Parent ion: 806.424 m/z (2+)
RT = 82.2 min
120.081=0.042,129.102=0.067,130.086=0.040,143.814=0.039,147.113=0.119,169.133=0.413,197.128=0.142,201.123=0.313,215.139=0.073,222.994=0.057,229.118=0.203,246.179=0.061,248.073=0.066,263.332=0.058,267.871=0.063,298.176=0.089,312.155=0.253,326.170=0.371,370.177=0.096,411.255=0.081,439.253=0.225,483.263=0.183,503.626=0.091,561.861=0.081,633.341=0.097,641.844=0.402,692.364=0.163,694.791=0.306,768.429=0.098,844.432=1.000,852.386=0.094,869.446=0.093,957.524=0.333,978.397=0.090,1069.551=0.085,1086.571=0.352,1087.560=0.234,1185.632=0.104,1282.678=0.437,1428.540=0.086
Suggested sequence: EVTPVELPNC[+57.0215]NLVK (prob. 99%)
Elemental formula: C70H118N18O23S
Theoretical neutral mass: 1610.8338 Da
Intensity explained: 75%
Bonds covered: 9 of 13
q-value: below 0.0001
From protein: Serum paraoxonase/arylesterase 1 (Pon1, P52430)
Organism: Mus musculus
Order not fixed by the main ion series: E1-V2, P8-N9, C10-L12
Annotated peaks: 129.102 (y1-H2O+) | 130.086 (y1-NH3+) | 147.113 (y1+) | 169.133 (internal-PV-CO) | 197.128 (internal-PV) | 201.123 (a2+) | 229.118 (b2+) | 246.179 (y2+) | 298.176 (internal-VTP) | 312.155 (b3-H2O+) | 326.170 (internal-PVE) | 439.253 (internal-PVEL) | 633.341 (y5+) | 641.844 (y11++) | 692.364 (y12++) | 768.429 (b7+) | 844.432 (y7+) | 957.524 (y8+) | 1069.551 (y9-NH3+) | 1086.571 (y9+) | 1185.632 (y10+) | 1282.678 (y11+)

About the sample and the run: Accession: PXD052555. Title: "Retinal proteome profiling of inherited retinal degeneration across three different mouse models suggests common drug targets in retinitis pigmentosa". Taxonomy: Mus musculus. Conditions of this sample: material: retina; genotype: wild type; health: healthy; time: postnatal day 38; setting: dark rearing to postnatal day 28, then cyclic light rearing for 9 days; sex: male. Proteins were cut into peptides with trypsin. Instrument = Q Exactive; fragmentation = HCD.